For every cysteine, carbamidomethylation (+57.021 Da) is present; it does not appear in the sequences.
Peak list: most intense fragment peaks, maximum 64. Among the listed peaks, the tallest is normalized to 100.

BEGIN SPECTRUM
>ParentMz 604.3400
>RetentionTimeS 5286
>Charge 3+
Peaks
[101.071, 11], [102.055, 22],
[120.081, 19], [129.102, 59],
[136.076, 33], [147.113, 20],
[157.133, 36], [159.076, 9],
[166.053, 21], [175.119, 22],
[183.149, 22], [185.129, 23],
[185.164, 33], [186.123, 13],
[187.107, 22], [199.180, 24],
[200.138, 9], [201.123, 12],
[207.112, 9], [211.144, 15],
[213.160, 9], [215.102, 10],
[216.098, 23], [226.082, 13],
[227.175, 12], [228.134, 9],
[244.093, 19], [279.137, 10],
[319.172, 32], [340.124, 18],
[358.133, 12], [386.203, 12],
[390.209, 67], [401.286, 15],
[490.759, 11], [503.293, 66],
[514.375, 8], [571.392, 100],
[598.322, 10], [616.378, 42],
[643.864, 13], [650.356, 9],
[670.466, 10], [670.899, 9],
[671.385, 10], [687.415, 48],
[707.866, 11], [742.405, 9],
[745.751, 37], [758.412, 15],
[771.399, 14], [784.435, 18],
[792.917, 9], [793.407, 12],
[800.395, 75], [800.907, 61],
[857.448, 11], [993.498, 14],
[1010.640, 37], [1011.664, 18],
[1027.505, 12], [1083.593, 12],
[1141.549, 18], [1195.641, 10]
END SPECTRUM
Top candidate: ENNLDSKPIIALLAGSR
Confidence in the match: high
Alternative assignments: none close
Modifications: none
Molecular formula: C78H135N23O26
Monoisotopic mass: 1809.9949 Da
Error: +1.8 ppm
Bond coverage: 10 of 16
Measured neutral mass: 1809.998 Da
Order taken from the database: E1-N2, D5-K7, P8-I10, G15-S16
Fragment assignments:
- 102.055: a1+
- 175.119: y1+
- 216.098: a2+
- 226.082: b2-H2O+
- 244.093: b2+
- 319.172: y3+
- 340.124: b3-H2O+
- 358.133: b3+
- 390.209: y4+
- 503.293: y5+
- 598.322: b11++
- 616.378: y6+
- 670.899: y13++
- 687.415: y7+
- 993.498: b9-H2O+
- 1010.640: y10+
- 1195.641: b11+

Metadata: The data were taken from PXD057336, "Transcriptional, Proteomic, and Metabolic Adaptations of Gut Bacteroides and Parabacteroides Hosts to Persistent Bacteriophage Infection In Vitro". Proteins were subjected to digestion with trypsin. The mass spectrometer used was Orbitrap Exploris 480, with HCD as the fragmentation method.